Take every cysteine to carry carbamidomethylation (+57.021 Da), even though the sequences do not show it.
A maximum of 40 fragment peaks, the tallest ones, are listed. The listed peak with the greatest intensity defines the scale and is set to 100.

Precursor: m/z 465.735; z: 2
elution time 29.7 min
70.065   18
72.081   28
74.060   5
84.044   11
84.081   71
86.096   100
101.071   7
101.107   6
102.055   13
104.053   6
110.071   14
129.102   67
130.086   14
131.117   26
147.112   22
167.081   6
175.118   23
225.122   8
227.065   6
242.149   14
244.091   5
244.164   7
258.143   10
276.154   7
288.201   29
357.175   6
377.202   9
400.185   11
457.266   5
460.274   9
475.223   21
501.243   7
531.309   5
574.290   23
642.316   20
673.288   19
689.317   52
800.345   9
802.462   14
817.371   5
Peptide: LQDVGNER
Match probability: 98%
Elemental formula: C37H63N13O15; Bonds covered: 5 of 7; From protein: Threonine synthase-like 1 (Thnsl1, Q8BH55); Species: Mus musculus; Measured neutral mass: 929.455 Da; Residues whose order the peaks leave open: G5-E7
Identified fragments: {"72.081": "imm V", "84.044": "imm E-H2O", "86.096": "imm L/I", "101.071": "imm Q", "102.055": "imm E", "175.118": "y1", "225.122": "b2-NH3", "242.149": "b2", "244.091": "int(QD)", "357.175": "b3", "400.185": "y7-H2O^2+", "475.223": "y4", "574.290": "y5", "689.317": "y6", "800.345": "y7-NH3", "817.371": "y7"}

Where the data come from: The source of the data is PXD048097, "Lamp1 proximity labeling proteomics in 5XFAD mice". Species sampled: Mus musculus. Conditions of this sample: treatment: proximity labeling with Lamp1 bait. Enzyme: trypsin. The measurements used Q Exactive as the mass spectrometer and HCD for fragmentation.